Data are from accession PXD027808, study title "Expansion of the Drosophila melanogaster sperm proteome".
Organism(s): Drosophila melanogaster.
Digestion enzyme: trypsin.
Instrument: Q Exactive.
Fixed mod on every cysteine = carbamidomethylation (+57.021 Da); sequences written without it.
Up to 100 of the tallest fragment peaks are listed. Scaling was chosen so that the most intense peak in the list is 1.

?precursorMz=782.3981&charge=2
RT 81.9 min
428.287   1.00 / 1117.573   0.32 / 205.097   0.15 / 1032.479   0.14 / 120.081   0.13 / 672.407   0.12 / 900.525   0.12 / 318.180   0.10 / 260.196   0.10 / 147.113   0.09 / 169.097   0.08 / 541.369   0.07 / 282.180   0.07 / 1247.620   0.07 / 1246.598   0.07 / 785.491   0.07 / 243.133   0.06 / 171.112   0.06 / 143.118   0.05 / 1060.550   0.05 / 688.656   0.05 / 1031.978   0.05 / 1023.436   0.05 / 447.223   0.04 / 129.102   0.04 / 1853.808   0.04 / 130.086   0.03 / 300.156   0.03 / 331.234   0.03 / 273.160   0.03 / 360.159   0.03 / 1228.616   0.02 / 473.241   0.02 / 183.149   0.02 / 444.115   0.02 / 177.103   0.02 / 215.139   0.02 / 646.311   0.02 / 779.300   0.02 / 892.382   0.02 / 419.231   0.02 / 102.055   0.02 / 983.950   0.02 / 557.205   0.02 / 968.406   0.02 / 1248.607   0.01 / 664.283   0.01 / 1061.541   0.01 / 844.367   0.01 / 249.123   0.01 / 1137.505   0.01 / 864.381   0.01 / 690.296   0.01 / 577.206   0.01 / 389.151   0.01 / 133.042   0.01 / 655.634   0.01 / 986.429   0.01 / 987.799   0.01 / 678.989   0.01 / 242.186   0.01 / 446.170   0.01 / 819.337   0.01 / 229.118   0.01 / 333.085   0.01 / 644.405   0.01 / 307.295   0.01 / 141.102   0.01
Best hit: FGLEGCDIMIPAIK
Confidence in the match: very strong
Chemical formula: C70H114N16O20S2
Explained intensity: 81%
Protein's organism: Drosophila melanogaster
Marked peaks: 428.287 = y4; 1117.573 = y10; 205.097 = b2; 120.081 = imm. F; 672.407 = y6; 900.525 = y8; 318.180 = b3; 260.196 = y2; 147.113 = y1; 169.097 = internal-PA; 541.369 = y5; 282.180 = internal-IPA; 785.491 = y7; 243.133 = internal-LE; 171.112 = internal-GL; 143.118 = internal-GL-28; 1060.550 = y9; 1023.436 = b9; 447.223 = b4; 129.102 = y1-18; 130.086 = y1-17; 300.156 = internal-GLE; 331.234 = y3; 360.159 = internal-DIM; 1228.616 = y11-18; 473.241 = internal-DIMI; 177.103 = a2; 215.139 = internal-LE-28; 779.300 = b7; 892.382 = b8; 419.231 = a4; 102.055 = imm. E; 389.151 = internal-CDI; 133.042 = imm. C(cam); 242.186 = y2-18; 446.170 = internal-GCDI; 229.118 = internal-DI; 333.085 = internal-GCD; 141.102 = internal-PA-28